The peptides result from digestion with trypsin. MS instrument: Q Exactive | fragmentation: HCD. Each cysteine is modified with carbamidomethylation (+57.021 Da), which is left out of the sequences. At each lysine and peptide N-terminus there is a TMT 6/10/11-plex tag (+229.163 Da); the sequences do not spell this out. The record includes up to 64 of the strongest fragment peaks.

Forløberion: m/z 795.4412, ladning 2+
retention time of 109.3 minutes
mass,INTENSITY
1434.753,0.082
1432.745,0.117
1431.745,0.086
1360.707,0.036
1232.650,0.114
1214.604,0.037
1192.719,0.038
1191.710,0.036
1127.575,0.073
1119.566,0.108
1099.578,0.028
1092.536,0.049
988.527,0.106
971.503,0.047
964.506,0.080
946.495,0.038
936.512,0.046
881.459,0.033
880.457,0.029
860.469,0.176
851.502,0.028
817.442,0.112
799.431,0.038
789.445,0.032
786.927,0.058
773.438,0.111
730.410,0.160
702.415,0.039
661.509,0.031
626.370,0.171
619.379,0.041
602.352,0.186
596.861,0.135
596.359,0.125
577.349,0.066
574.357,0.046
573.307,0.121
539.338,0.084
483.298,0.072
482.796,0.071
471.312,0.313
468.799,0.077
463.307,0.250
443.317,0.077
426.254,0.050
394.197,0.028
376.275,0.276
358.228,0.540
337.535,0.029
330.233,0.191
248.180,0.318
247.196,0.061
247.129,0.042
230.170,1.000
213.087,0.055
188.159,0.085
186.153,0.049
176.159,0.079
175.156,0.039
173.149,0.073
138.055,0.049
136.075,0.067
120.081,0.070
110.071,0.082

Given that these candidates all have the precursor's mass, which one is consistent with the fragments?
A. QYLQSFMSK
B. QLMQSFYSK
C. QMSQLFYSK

B. Matches among the b and y ions: 6 for A, 16 for B and 10 for C.

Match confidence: almost certain
Assigned peaks:
mz,ion
230.17,whole tag
358.23,b1
471.31,b2
376.28,y1
463.31,y2
330.23,a1
602.35,b3
860.47,y5
626.37,y3
730.41,b4
1232.65,y8
817.44,b5
773.44,y4
1119.57,y7
988.53,y6
964.51,b6
443.32,a2
1127.58,b7
120.08,imm. F
136.08,imm. Y
786.93,p-NH3^2
971.50,y6-NH3
574.36,a3
936.51,a6
702.42,a4
946.50,b6-H2O
799.43,b5-H2O
1214.60,b8
789.45,a5
1099.58,a7